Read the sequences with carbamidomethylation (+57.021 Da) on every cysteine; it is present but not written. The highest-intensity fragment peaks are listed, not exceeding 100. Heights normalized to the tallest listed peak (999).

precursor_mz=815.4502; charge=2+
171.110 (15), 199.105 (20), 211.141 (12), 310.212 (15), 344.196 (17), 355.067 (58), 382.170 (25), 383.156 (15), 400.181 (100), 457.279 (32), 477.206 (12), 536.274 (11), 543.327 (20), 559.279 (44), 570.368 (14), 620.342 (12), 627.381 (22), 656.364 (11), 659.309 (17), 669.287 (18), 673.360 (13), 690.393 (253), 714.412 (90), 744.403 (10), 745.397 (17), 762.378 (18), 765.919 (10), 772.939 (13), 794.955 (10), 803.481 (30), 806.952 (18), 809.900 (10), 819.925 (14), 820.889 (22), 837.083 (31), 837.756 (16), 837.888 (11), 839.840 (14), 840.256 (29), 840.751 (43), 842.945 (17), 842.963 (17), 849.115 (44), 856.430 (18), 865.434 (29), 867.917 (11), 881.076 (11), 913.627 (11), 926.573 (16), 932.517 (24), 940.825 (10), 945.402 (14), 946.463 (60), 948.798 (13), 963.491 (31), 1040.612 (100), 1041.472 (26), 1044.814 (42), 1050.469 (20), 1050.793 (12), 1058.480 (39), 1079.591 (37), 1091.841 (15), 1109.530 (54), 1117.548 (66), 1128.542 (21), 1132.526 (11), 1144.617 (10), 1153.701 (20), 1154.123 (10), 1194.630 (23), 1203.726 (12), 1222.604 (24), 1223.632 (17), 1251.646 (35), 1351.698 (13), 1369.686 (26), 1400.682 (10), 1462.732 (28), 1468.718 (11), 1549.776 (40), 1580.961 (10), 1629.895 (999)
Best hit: FNNTINLVSPEILR
Confidence in the match: 90%
Molecular formula: C73H120N20O22; Theoretical neutral mass: 1628.8886 Da; Mass error: -1.7 ppm; Explained intensity: 40%; Bonds covered: 5 of 13; Order taken from the database: F1-T4, L7-V8, P10-R14
Ions assigned: b4+ at 477.206, y5+ at 627.381, y6+ at 714.412, precursor-NH3++ at 806.952, y8+ at 926.573, y9+ at 1040.612, y10+ at 1153.701, precursor+ at 1629.895

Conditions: This sample is of Cuniculiplasma divulgatum origin. Experimental condition: strain: S5 (JCM 30642T); material: cells; medium: modified DSMZ medium 88. The digestion used trypsin.